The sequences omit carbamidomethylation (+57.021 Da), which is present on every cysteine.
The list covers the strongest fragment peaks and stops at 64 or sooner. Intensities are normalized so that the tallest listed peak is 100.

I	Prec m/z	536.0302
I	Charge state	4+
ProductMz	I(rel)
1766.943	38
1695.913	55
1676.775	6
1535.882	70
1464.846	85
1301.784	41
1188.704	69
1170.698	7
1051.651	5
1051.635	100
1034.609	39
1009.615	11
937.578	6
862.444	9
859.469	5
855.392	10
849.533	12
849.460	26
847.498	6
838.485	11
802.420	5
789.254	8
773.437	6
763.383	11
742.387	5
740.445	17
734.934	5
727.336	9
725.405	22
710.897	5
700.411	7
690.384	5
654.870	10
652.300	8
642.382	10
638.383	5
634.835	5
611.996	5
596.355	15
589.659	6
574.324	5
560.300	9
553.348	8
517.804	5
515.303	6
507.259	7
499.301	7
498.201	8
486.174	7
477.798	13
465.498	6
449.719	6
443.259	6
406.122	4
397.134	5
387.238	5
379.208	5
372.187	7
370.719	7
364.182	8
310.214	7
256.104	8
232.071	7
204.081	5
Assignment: WSTACAYLHPVLSRPNLR
Confidence: secure, 99%
Mods: only the fixed ones
Share of listed intensity explained: 62%
Cleavages seen: 9 of 17
Protein: Choline dehydrogenase, mitochondrial (Chdh, Q8BJ64)
Residues whose order the peaks leave open: W1-T3, V11-R14, P15-R18
What each peak is: 499.301 (y4), 477.798 (y8 2+), 1051.635 (y9), 1188.704 (y10), 1301.784 (y11), 1464.846 (y12), 1535.882 (y13), 1695.913 (y14), 1766.943 (y15), 589.659 (y15 3+), 725.405 (y6-NH3), 838.485 (y7-NH3), 1034.609 (y9-NH3), 517.804 (y9-NH3 2+), 1170.698 (y10-H2O), 310.214 (int(PVL)), 553.348 (int(PVLSR))

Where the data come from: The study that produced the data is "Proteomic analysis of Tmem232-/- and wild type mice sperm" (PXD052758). The analysed material came from Mus musculus. Recorded for this sample: material: sperm from caudal epididymis; time: 8 weeks old; multiplexed genotypes: Tmem232 knockout and wild type. Protein digestion was performed with trypsin. The instrument used was timsTOF Pro. Multiply charged fragments may be listed at their singly charged m/z, since the data were charge-deconvoluted.